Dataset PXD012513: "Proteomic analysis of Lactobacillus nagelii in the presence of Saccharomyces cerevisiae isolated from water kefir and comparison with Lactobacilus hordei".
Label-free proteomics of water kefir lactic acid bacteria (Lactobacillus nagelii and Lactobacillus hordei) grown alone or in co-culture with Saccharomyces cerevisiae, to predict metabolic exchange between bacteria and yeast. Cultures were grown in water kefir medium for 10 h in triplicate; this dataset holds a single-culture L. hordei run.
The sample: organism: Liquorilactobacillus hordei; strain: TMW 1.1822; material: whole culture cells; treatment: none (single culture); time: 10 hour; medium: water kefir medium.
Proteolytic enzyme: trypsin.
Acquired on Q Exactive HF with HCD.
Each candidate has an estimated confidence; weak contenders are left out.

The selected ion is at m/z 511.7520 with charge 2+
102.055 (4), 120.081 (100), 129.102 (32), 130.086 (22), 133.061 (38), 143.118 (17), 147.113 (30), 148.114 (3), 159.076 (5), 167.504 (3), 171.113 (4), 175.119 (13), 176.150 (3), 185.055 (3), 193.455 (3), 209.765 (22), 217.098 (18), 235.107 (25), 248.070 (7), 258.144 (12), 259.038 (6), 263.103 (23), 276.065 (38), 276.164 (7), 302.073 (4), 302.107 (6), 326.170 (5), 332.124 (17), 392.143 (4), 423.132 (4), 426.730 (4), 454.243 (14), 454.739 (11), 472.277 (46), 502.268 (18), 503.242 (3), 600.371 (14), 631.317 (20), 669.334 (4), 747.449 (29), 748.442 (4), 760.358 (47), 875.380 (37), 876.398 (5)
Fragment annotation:
102.055: Imm-E
120.081: Imm-F
129.102: y1-H2O
130.086: y1-NH3
147.113: y1
148.114: y1 isotope
248.070: a2
258.144: y2-H2O
276.065: b2
326.170: internal PVE
423.132: b3
454.243: y7++
472.277: y4
503.242: p-NH3++
600.371: y5
747.449: y6
876.398: b7
Sequences that fit:
* DC[+57.0215]FKPVEK (confidence 99%)
Molecular formula: C45H71N11O14S
Calculated monoisotopic mass: 1021.4903 Da
Share of listed intensity explained: 50%
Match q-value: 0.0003
Protein: Glycerophosphoryl diester phosphodiesterase membrane domain-containing protein (BSQ49_02945, A0A3Q8CSE8)
Residues: 294-301
Protein's organism: Liquorilactobacillus hordei
Stretches of unproven order: P5-E7
Likely co-fragmented peptide: FDEENNVR (2+, m/z 511.73): y1 175.119, b2 263.103, b3 392.143, y5 631.317, y6 760.358, y7 875.380